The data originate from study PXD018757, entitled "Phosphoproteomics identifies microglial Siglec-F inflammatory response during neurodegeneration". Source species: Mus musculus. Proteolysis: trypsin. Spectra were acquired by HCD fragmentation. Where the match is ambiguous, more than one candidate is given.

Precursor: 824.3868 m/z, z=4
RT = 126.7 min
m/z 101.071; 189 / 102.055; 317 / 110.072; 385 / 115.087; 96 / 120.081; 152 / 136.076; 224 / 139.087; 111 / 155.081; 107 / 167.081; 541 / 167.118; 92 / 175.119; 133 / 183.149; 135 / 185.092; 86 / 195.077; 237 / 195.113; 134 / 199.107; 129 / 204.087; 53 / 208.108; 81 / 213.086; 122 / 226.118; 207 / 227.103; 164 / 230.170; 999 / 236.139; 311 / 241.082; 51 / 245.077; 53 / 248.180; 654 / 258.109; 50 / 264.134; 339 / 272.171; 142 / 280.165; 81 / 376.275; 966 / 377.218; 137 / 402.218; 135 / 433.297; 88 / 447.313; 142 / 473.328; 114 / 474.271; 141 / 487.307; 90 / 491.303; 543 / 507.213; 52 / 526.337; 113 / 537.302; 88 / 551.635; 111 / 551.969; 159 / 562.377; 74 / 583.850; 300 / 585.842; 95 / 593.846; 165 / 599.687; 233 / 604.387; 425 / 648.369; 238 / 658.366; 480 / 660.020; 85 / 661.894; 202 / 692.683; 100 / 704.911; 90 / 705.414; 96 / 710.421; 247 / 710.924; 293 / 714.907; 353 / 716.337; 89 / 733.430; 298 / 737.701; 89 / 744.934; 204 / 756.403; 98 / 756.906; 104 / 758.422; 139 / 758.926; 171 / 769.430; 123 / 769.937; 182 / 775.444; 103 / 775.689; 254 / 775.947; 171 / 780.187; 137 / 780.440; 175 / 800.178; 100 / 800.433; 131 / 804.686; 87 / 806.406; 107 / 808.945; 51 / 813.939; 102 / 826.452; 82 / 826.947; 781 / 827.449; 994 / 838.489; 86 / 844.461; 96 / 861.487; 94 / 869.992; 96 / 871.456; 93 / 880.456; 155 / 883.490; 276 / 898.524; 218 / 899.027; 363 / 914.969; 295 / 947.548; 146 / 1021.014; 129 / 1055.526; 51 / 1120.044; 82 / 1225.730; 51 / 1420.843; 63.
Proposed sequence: (tmt)-GDAAGDK(tmt)LELSEDS(ph)PNS(ph)EQELDK(tmt), more likely than not, 70%; else (tmt)-GDAAGDK(tmt)LELS(ph)EDSPNS(ph)EQELDK(tmt), less likely, 20%; else (tmt)-GDAAGDK(tmt)LELS(ph)EDS(ph)PNSEQELDK(tmt), less likely, 10%
Too few site-determining ions to place the modification firmly.
Peak identities (best match): {"376.275": "y1", "491.303": "y2", "604.387": "y3", "733.430": "y4", "861.487": "y5", "402.218": "b2", "716.337": "b6", "537.302": "b7++", "593.846": "b8++", "658.366": "b9++", "714.907": "b10++", "758.422": "b11++", "880.456": "b13++", "474.271": "y2-NH3", "844.461": "y5-NH3", "813.939": "b12-H2O++", "871.456": "b13-H2O++", "914.969": "b14-H3PO4++", "258.109": "int DAA", "101.071": "Q immonium", "102.055": "E immonium", "230.170": "cleaved tag", "758.926": "b11++ 13C"}